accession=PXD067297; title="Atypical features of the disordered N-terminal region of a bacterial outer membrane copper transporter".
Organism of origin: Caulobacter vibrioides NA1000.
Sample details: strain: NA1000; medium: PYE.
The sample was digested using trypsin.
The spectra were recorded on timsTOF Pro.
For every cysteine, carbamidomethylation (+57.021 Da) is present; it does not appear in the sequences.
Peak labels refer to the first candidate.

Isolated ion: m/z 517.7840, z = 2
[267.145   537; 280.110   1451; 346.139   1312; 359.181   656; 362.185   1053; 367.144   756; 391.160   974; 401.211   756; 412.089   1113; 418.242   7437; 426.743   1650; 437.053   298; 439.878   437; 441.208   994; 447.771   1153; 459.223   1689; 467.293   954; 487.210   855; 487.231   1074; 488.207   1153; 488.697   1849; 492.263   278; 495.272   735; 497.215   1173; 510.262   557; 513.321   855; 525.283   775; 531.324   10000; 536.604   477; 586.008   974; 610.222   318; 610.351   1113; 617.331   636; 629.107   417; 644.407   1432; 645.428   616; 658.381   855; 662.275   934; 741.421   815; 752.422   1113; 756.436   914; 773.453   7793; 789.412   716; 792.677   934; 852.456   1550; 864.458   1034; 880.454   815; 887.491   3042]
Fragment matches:
* 391.160 = b3
* 401.211 = y4-NH3
* 418.242 = y4
* 487.210 = b4-NH3
* 513.321 = y5-H2O
* 531.324 = y5
* 617.331 = b5
* 644.407 = y6
* 756.436 = y7-NH3
* 773.453 = y7
* 887.491 = y8
Best hit: FNELLSGVR
ID confidence: very strong
Could also be: none
Formula: C46H75N13O14
Calculated monoisotopic mass: 1033.5556 Da
Precursor mass error: -2.1 ppm
Share of listed intensity explained: 50%
Cleavages seen: 5 of 8
Source protein: Cobalt-zinc-cadmium resistance protein czcA (CCNA_02473, A0A0H3CC70)